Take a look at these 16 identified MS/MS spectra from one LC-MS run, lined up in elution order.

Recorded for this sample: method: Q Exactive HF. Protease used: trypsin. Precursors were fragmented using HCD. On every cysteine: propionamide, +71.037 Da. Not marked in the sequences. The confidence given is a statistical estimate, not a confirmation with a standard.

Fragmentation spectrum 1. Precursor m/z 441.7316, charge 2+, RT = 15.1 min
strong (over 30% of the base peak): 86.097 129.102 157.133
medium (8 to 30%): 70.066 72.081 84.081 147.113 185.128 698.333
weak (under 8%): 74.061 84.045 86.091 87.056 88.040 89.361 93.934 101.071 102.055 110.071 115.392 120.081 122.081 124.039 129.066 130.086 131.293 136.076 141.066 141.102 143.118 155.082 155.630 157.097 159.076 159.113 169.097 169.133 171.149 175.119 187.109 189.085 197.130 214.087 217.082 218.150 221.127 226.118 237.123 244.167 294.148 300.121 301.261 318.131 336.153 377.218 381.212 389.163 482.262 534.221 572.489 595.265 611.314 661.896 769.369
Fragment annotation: 147.113 (y1), 218.150 (y2), 381.212 (y3), 482.262 (y4), 698.333 (y6), 769.369 (y7), 185.128 (b2), 129.102 (y1-H2O), 130.086 (y1-NH3), 157.133 (a2), 244.167 (a3), 141.066 (int AS-H2O), 159.076 (int AS), 189.085 (int SE-CO), 217.082 (int SE), 300.121 (int SET-H2O), 318.131 (int SET), 336.153 (int TYA), 74.061 (imm(T)), 84.045 (imm(E-H2O)), 84.081 (imm(K-NH3)), 86.097 (imm(L/I)), 102.055 (imm(E)), 136.076 (imm(Y))
Putative peptide: LASETYAK
Assignment confidence: 99%
Formula: C39H63N9O14 | Mass error: -0.9 ppm | Matched intensity: 71% | Protein match: Glyceraldehyde 3-phosphate dehydrogenase catalytic domain-containing protein (PANT1444_LOCUS10263, A0A7S0HLN7) | Protein positions: 36-43 | Residues whose order the peaks leave open: S3-E4

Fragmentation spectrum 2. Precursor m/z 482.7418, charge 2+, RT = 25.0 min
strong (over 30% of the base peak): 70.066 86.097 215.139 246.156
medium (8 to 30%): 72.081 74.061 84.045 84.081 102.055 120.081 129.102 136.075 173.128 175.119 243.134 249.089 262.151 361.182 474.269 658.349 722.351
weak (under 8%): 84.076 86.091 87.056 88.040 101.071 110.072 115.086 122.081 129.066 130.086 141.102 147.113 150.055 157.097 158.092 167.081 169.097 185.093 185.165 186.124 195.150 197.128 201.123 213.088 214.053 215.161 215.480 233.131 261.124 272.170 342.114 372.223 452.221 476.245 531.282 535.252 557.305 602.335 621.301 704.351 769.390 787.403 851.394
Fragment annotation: 175.119 (y1), 246.156 (y2), 361.182 (y3), 474.269 (y4), 621.301 (y5), 722.351 (y6), 851.394 (y7), 243.134 (b2), 158.092 (y1-NH3), 557.305 (y5-CH4SO), 658.349 (y6-CH4SO), 215.139 (a2), 249.089 (int TM(+15.99)), 74.061 (imm(T)), 84.045 (imm(E-H2O)), 86.097 (imm(L/I)), 88.040 (imm(D)), 102.055 (imm(E))
Putative peptide: LETM(+15.99)IDAR
Assignment confidence: 99%
Formula: C39H69N11O15S | Mass error: -0.5 ppm | Matched intensity: 56% | Protein match: GS catalytic domain-containing protein (PANT1444_LOCUS1735, A0A7S0DYV9) | Protein positions: 669-676 | Residues whose order the peaks leave open: none

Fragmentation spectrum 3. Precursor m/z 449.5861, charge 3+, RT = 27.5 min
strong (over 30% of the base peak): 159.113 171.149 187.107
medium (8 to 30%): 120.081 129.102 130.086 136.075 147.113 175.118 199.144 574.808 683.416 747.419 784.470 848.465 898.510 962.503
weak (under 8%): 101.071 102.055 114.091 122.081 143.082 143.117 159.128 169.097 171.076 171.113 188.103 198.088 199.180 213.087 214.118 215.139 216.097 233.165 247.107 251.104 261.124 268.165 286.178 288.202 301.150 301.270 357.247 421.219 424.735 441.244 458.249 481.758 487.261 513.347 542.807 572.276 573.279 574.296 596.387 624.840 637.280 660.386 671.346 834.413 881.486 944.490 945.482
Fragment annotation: 147.113 (y1), 357.247 (y3), 513.347 (y4), 660.386 (y5), 747.419 (y6), 848.465 (y7), 424.735 (y7^2), 962.503 (y8), 481.758 (y8^2), 574.808 (y10^2), 199.144 (b2), 286.178 (b3), 129.102 (y1-H2O), 130.086 (y1-NH3), 596.387 (y5-CH4SO), 683.416 (y6-CH4SO), 784.470 (y7-CH4SO), 898.510 (y8-CH4SO), 944.490 (y8-H2O), 945.482 (y8-NH3), 542.807 (y10-CH4SO^2), 268.165 (b3-H2O), 171.149 (a2), 159.113 (int VS-CO), 169.097 (int VS-H2O), 187.107 (int VS), 188.103 (int NT-CO), 198.088 (int NT-H2O), 214.118 (int VN), 216.097 (int NT), 301.150 (int SVN)
Putative peptide: VVSVNTSM(+15.99)RPLK
Assignment confidence: 99%
Formula: C57H103N17O18S | Mass error: -1.7 ppm | Matched intensity: 76% | Residues whose order the peaks leave open: P10-L11

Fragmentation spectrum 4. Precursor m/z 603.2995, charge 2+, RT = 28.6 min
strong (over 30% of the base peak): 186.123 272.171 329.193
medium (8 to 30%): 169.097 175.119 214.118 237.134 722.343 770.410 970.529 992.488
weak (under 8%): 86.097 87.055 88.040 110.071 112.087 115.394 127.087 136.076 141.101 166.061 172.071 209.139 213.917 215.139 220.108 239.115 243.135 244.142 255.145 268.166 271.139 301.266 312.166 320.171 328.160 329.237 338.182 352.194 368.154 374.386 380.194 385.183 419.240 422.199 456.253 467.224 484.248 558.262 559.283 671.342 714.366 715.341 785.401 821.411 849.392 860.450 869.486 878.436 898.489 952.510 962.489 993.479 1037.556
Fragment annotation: 175.119 (y1), 272.171 (y2), 559.283 (y5), 722.343 (y6), 821.411 (y7), 878.436 (y8), 214.118 (b2), 328.160 (b3), 385.183 (b4), 484.248 (b5), 255.145 (y2-NH3), 271.139 (y5-H2O^2), 368.154 (b4-NH3), 467.224 (b5-NH3), 87.055 (a1), 186.123 (a2), 456.253 (a5), 172.071 (int NG), 88.040 (imm(D)), 112.087 (imm(R-NH3)), 136.076 (imm(Y))
Putative peptide: NVNGVYTADPR
Assignment confidence: 99%
Formula: C51H80N16O18 | Mass error: +0.7 ppm | Matched intensity: 51% | Residues whose order the peaks leave open: N1-V2, T7-D9
Probable co-eluting peptide: VHTVVLNDPGR, 2+, precursor 603.83. Ions: 237.134 (b2), 329.193 (y3), 338.182 (b3), 558.262 (y5), 671.342 (y6), 770.410 (y7), 869.486 (y8), 970.529 (y9)

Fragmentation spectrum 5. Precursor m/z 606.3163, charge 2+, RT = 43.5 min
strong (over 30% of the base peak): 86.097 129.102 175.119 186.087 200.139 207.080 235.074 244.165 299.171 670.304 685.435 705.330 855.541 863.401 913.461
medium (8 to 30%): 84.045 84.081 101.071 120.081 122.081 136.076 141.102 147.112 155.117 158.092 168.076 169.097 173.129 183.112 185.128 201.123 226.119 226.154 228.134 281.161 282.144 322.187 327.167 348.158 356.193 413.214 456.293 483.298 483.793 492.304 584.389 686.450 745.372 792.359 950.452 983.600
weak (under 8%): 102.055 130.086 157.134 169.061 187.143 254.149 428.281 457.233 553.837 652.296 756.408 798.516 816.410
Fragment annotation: 147.112 (y1), 244.165 (y2), 745.372 (y7), 816.410 (y8), 913.461 (y9), 457.233 (y9^2), 186.087 (b2), 299.171 (b3), 129.102 (y1-H2O), 130.086 (y1-NH3), 226.154 (y2-H2O), 168.076 (b2-H2O), 169.061 (b2-NH3), 281.161 (b3-H2O), 282.144 (b3-NH3), 950.452 (b10-H2O), 101.071 (a1), 158.092 (a2), 226.119 (int PAG), 327.167 (int PAGT), 84.045 (imm(Q-NH3)), 84.081 (imm(K-NH3)), 86.097 (imm(L/I))
Putative peptide: QGLPAGTLDDPK
Assignment confidence: 99%
Formula: C52H86N14O19 | Mass error: -1.1 ppm | Matched intensity: 40% | Protein match: GS catalytic domain-containing protein (PANT1444_LOCUS1735, A0A7S0DYV9) | Protein positions: 56-67 | Residues whose order the peaks leave open: Q1-G2, G6-D10

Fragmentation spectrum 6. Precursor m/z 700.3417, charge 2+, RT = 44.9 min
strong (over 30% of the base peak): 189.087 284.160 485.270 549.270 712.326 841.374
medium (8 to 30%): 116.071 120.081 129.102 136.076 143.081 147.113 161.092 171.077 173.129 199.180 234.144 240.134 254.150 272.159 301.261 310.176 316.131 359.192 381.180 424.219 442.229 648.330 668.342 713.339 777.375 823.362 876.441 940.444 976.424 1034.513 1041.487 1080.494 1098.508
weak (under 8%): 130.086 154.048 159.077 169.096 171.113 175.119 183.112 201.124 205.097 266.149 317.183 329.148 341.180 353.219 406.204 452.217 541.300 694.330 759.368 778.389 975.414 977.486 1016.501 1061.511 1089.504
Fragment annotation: 147.113 (y1), 234.144 (y2), 381.180 (y3), 452.217 (y4), 549.270 (y5), 712.326 (y6), 841.374 (y7), 940.444 (y8), 1041.487 (y9), 1098.508 (y10), 189.087 (b2), 359.192 (b4), 129.102 (y1-H2O), 130.086 (y1-NH3), 317.183 (y3-CH4SO), 485.270 (y5-CH4SO), 648.330 (y6-CH4SO), 777.375 (y7-CH4SO), 823.362 (y7-H2O), 876.441 (y8-CH4SO), 977.486 (y9-CH4SO), 1034.513 (y10-CH4SO), 1080.494 (y10-H2O), 171.077 (b2-H2O), 284.160 (b3-H2O), 341.180 (b4-H2O), 442.229 (b5-H2O), 541.300 (b6-H2O), 161.092 (a2), 668.342 (precursor-CH4SO^2), 159.077 (int GT), 169.096 (int PA), 171.113 (int LG), 173.129 (int TV-CO), 183.112 (int TV-H2O), 201.124 (int TV), 254.150 (int TLG-H2O), 272.159 (int TLG), 316.131 (int PAM(+15.99)), 136.076 (imm(Y))
Putative peptide: STLGTVEYPAM(+15.99)SK
Assignment confidence: 99%
Formula: C60H98N14O22S | Mass error: -0.9 ppm | Matched intensity: 78% | Protein match: ABC transporter domain-containing protein (PANT1444_LOCUS18711, A0A7S0NDG4) | Protein positions: 320-332 | Residues whose order the peaks leave open: S1-T2

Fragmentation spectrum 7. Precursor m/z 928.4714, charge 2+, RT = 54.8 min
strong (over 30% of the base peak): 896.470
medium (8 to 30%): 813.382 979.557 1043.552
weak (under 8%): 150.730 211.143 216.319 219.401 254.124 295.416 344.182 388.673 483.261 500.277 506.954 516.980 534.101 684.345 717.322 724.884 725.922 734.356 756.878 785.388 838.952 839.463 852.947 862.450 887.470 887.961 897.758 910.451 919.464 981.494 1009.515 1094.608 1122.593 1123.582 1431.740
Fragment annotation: 344.182 (y3), 500.277 (y4), 734.356 (y6), 1043.552 (y9), 684.345 (b6), 813.382 (b7), 910.451 (b8), 1009.515 (b9), 1122.593 (b10), 756.878 (b13^2), 483.261 (y4-NH3), 717.322 (y6-NH3), 979.557 (y9-CH4SO), 852.947 (b15-H2O^2), 785.388 (a7), 896.470 (precursor-CH4SO^2), 919.464 (precursor-H2O^2)
Putative peptide: GINRENEPVLSM(+15.99)RPLD
Assignment confidence: 90%
Formula: C77H130N24O27S | Mass error: +1.3 ppm | Matched intensity: 80% | Residues whose order the peaks leave open: G1-N6, S11-M12, P14-D16

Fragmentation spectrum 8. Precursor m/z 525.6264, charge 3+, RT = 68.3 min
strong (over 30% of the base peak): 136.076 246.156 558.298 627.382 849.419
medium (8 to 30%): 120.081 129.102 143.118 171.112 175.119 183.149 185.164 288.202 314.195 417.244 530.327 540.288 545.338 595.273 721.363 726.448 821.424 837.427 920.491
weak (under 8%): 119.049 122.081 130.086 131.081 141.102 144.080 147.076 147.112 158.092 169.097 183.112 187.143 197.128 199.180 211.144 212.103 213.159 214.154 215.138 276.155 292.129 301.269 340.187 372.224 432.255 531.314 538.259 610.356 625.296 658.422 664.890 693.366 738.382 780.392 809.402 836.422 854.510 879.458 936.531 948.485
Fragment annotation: 175.119 (y1), 288.202 (y2), 417.244 (y3), 530.327 (y4), 627.382 (y5), 314.195 (y5^2), 726.448 (y6), 854.510 (y7), 558.298 (b6), 721.363 (b7), 849.419 (b8), 948.485 (b9), 158.092 (y1-NH3), 610.356 (y5-NH3), 120.081 (b2-NH3^2), 540.288 (b6-H2O), 693.366 (a7), 821.424 (a8), 920.491 (a9), 183.149 (int PI-CO), 197.128 (int VP), 211.144 (int PI), 292.129 (int YQ), 340.187 (int PIE), 136.076 (imm(Y))
Putative peptide: RVGGSTYQVPIEIR
Assignment confidence: 99%
Formula: C69H115N21O21 | Mass error: -0.2 ppm | Matched intensity: 63% | Residues whose order the peaks leave open: R1-T6

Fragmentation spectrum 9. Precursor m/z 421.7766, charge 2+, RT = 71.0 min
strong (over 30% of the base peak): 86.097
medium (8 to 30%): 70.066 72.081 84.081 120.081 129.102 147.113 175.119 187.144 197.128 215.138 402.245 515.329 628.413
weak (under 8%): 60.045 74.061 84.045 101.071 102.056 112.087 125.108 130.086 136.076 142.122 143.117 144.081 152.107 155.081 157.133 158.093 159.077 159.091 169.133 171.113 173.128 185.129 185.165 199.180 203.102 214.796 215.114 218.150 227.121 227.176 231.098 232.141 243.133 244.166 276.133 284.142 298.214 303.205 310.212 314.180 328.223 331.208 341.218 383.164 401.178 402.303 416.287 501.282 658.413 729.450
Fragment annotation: 175.119 (y1), 232.141 (y2), 331.208 (y3), 402.245 (y4), 515.329 (y5), 628.413 (y6), 215.138 (b2), 328.223 (b3), 158.093 (y1-NH3), 215.114 (y2-NH3), 314.180 (y3-NH3), 197.128 (b2-H2O), 310.212 (b3-H2O), 187.144 (a2), 143.117 (int AV-CO), 157.133 (int LA-CO), 171.113 (int AV), 185.129 (int LA), 199.180 (int LL-CO), 227.176 (int LL), 298.214 (int LLA), 341.218 (int LAVG), 72.081 (imm(V)), 74.061 (imm(T)), 86.097 (imm(L/I)), 112.087 (imm(R-NH3))
Putative peptide: LTLLAVGR
Assignment confidence: 99%
Formula: C38H71N11O10 | Mass error: +0.1 ppm | Matched intensity: 68% | Protein match: ATP-dependent RNA helicase (PANT1444_LOCUS13631, A0A7S0EV61) | Protein positions: 428-435 | Residues whose order the peaks leave open: L1-T2

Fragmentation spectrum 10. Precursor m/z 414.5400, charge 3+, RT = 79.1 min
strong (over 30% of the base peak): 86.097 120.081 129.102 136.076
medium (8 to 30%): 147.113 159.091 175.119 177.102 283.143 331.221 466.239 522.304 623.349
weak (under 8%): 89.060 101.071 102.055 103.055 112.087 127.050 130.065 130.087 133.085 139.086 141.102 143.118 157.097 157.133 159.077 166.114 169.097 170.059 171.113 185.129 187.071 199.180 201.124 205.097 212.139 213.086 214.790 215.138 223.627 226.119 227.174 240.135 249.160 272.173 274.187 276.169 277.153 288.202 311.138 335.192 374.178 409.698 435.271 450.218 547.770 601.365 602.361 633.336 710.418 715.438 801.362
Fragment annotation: 175.119 (y1), 331.221 (y2), 166.114 (y2^2), 223.627 (y3^2), 374.178 (y5^2), 409.698 (y6^2), 466.239 (y7^2), 547.770 (y8^2), 311.138 (b2), 801.362 (y6-NH3), 283.143 (a2), 157.133 (int LA-CO), 185.129 (int LA), 249.160 (int YL-CO), 277.153 (int YL), 86.097 (imm(L/I)), 112.087 (imm(R-NH3)), 120.081 (imm(F)), 136.076 (imm(Y)), 159.091 (imm(W))
Putative peptide: FYLAWDDRR
Assignment confidence: 99%
Formula: C58H80N16O15 | Mass error: -0.6 ppm | Matched intensity: 57% | Protein match: EF-hand domain-containing protein 1 (PANT1444_LOCUS19932, A0A6T7TY95) | Protein positions: 268-276 | Residues whose order the peaks leave open: W5-D6

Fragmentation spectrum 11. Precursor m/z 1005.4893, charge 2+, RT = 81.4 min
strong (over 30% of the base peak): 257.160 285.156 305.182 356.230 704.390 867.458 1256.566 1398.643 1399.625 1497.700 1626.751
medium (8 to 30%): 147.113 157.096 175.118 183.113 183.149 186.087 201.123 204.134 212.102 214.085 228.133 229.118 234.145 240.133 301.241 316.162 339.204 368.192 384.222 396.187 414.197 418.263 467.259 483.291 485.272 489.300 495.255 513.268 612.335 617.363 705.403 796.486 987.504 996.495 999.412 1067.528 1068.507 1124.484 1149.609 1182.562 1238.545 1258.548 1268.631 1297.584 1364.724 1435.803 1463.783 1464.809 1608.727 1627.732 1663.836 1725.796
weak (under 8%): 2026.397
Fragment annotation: 147.113 (y1), 234.145 (y2), 305.182 (y3), 418.263 (y4), 489.300 (y5), 617.363 (y6), 704.390 (y7), 867.458 (y8), 996.495 (y9), 1067.528 (y10), 1182.562 (y11), 1297.584 (y12), 1398.643 (y13), 1497.700 (y14), 1626.751 (y15), 1725.796 (y16), 186.087 (b3), 285.156 (b4), 384.222 (b5), 513.268 (b6), 612.335 (b7), 1608.727 (y15-H2O), 495.255 (b6-H2O), 257.160 (a4), 356.230 (a5), 485.272 (a6), 157.096 (int GV), 183.113 (int VT-H2O), 201.123 (int VT), 228.133 (int AGV), 229.118 (int VE)
Putative peptide: GAGVVEVTDDAEYSQALASK
Assignment confidence: 99%
Formula: C85H136N22O34 | Mass error: +2.5 ppm | Matched intensity: 64% | Residues whose order the peaks leave open: G1-G3

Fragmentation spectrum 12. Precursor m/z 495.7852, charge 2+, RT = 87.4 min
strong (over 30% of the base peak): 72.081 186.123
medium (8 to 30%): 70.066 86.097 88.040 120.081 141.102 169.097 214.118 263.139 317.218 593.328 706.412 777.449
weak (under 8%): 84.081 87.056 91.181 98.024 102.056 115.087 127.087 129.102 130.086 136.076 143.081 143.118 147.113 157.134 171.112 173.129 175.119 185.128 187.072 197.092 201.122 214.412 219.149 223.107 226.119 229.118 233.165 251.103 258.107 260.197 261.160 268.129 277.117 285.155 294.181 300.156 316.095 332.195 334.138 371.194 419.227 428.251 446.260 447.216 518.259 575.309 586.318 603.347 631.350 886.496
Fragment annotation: 147.113 (y1), 260.197 (y2), 317.218 (y3), 446.260 (y4), 593.328 (y5), 706.412 (y6), 777.449 (y7), 214.118 (b2), 285.155 (b3), 129.102 (y1-H2O), 130.086 (y1-NH3), 428.251 (y4-H2O), 197.092 (b2-NH3), 268.129 (b3-NH3), 87.056 (a1), 186.123 (a2), 143.118 (int VA-CO), 157.134 (int AL-CO), 171.112 (int VA), 185.128 (int AL), 187.072 (int EG), 233.165 (int LF-CO), 261.160 (int LF), 277.117 (int FE), 300.156 (int EGL), 332.195 (int ALF), 334.138 (int FEG), 72.081 (imm(V)), 84.081 (imm(K-NH3)), 86.097 (imm(L/I)), 102.056 (imm(E)), 120.081 (imm(F))
Putative peptide: NVALFEGLK
Assignment confidence: 99%
Formula: C46H75N11O13 | Mass error: +1.3 ppm | Matched intensity: 71% | Protein match: GS catalytic domain-containing protein (PANT1444_LOCUS1735, A0A7S0DYV9) | Protein positions: 575-583 | Residues whose order the peaks leave open: N1-V2

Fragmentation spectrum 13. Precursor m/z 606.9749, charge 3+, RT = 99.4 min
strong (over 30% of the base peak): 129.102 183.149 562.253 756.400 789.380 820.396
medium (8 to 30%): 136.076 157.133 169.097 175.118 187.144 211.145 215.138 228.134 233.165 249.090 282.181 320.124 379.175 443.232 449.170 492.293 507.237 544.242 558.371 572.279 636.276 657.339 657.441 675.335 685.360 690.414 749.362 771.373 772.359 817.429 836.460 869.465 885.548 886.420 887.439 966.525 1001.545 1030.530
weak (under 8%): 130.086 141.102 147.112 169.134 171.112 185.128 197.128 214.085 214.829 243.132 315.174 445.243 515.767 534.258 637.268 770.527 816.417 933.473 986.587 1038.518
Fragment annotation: 175.118 (y1), 379.175 (y3), 507.237 (y4), 636.276 (y5), 749.362 (y6), 820.396 (y7), 933.473 (y8), 1030.530 (y9), 515.767 (y9^2), 249.090 (b2), 320.124 (b3), 449.170 (b4), 562.253 (b5), 675.335 (b6), 789.380 (b7), 886.420 (b8), 443.232 (y4-CH4SO), 572.279 (y5-CH4SO), 685.360 (y6-CH4SO), 756.400 (y7-CH4SO), 544.242 (b5-H2O), 771.373 (b7-H2O), 772.359 (b7-NH3), 534.258 (a5), 282.181 (int PIA)
Putative peptide: M(+15.99)TAELINPIAIEQGM(+15.99)R
Assignment confidence: 99%
Formula: C76H131N21O26S2 | Mass error: +0.7 ppm | Matched intensity: 55% | Residues whose order the peaks leave open: M1-T2, G14-M15

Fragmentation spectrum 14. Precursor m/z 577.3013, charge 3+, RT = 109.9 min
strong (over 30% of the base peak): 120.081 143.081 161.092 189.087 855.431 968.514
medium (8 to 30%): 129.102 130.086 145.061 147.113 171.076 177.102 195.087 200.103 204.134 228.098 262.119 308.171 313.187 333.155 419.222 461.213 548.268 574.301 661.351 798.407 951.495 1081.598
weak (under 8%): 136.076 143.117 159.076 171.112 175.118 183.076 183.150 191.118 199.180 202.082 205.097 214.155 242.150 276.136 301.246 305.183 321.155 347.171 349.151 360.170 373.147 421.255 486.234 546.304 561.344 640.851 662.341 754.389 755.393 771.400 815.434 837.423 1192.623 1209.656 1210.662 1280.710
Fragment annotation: 147.113 (y1), 204.134 (y2), 305.183 (y3), 419.222 (y4), 548.268 (y5), 661.351 (y6), 798.407 (y7), 855.431 (y8), 968.514 (y9), 1081.598 (y10), 1209.656 (y11), 640.851 (y12^2), 771.400 (y15^2), 189.087 (b2), 129.102 (y1-H2O), 130.086 (y1-NH3), 837.423 (y8-H2O), 951.495 (y9-NH3), 1192.623 (y11-NH3), 171.076 (b2-H2O), 228.098 (b3-H2O), 161.092 (a2), 143.117 (int IG-CO), 145.061 (int SG), 159.076 (int TG), 171.112 (int IG), 177.102 (int GF-CO), 195.087 (int GH), 200.103 (int AQ), 202.082 (int SGG), 205.097 (int GF), 214.155 (int QI-CO), 242.150 (int QI), 262.119 (int GGF), 276.136 (int GFA), 308.171 (int IGH), 313.187 (int AQI), 333.155 (int GGFA), 347.171 (int FAQ), 349.151 (int SGGF), 421.255 (int IIGH), 120.081 (imm(F)), 1210.662 (y11+i)
Putative peptide: TSGGFAQIIGHIENTGK
Assignment confidence: 99%
Formula: C75H120N22O25 | Mass error: +1.5 ppm | Matched intensity: 83% | Protein match: Ribosomal protein L2 C-terminal domain-containing protein (PANT1444_LOCUS7450, A0A7S0EFU0) | Protein positions: 136-152 | Residues whose order the peaks leave open: T1-S2, G3-F5

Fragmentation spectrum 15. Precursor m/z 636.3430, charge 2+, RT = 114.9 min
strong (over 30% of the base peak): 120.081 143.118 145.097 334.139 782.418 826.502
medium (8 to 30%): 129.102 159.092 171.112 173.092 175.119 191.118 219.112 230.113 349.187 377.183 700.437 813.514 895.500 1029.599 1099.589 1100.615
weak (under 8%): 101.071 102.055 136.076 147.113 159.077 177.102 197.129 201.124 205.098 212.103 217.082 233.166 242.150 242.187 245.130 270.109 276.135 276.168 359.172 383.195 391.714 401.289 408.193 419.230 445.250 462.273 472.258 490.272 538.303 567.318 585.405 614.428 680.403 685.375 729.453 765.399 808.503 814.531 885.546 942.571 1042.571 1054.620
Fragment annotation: 175.119 (y1), 276.168 (y2), 538.303 (y4), 685.375 (y5), 782.418 (y6), 391.714 (y6^2), 895.500 (y7), 1042.571 (y8), 1099.589 (y9), 173.092 (b2), 230.113 (b3), 377.183 (b4), 490.272 (b5), 765.399 (y6-NH3), 383.195 (y6-NH3^2), 212.103 (b3-H2O), 359.172 (b4-H2O), 472.258 (b5-H2O), 145.097 (a2), 349.187 (a4), 462.273 (a5), 177.102 (int GF-CO), 201.124 (int VT), 205.098 (int GF), 245.130 (int PF), 276.135 (int AGF), 408.193 (int PFY), 120.081 (imm(F)), 136.076 (imm(Y))
Putative peptide: TAGFLPFYVTR
Assignment confidence: 99%
Formula: C62H90N14O15 | Mass error: +0.3 ppm | Matched intensity: 54% | Protein match: Methyltransferase domain-containing protein (PANT1444_LOCUS21253, A0A7S0I5W0) | Protein positions: 238-248 | Residues whose order the peaks leave open: T1-A2, Y8-V9

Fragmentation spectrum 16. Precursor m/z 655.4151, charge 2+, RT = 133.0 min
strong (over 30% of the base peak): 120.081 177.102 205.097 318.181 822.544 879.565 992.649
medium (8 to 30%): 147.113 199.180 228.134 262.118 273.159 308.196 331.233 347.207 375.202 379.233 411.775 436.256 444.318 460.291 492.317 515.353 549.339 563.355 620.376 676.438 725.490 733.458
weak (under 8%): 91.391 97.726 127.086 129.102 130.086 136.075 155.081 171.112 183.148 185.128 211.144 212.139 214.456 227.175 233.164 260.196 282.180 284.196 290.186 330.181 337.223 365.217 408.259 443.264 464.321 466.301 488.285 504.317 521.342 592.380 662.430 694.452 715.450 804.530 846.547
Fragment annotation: 147.113 (y1), 260.196 (y2), 331.233 (y3), 444.318 (y4), 515.353 (y5), 725.490 (y7), 822.544 (y8), 411.775 (y8^2), 879.565 (y9), 992.649 (y10), 205.097 (b2), 318.181 (b3), 488.285 (b5), 129.102 (y1-H2O), 130.086 (y1-NH3), 177.102 (a2), 290.186 (a3), 460.291 (a5), 127.086 (int GP-CO), 155.081 (int GP), 171.112 (int LG), 183.148 (int PL-CO), 185.128 (int LA), 199.180 (int IL-CO), 211.144 (int PL), 227.175 (int IL), 282.180 (int PLA), 284.196 (int ILG), 308.196 (int PPL), 365.217 (int LGPP), 379.233 (int PPLA), 466.301 (int PLALA), 492.317 (int PPLAL), 563.355 (int PPLALA), 120.081 (imm(F))
Putative peptide: GFILGPPLALALK
Assignment confidence: 99%
Formula: C65H108N14O14 | Mass error: -1.0 ppm | Matched intensity: 73% | Protein match: adenine phosphoribosyltransferase (PANT1444_LOCUS3823, A0A7S0E4Q5) | Protein positions: 84-96 | Residues whose order the peaks leave open: G1-F2, P7-L8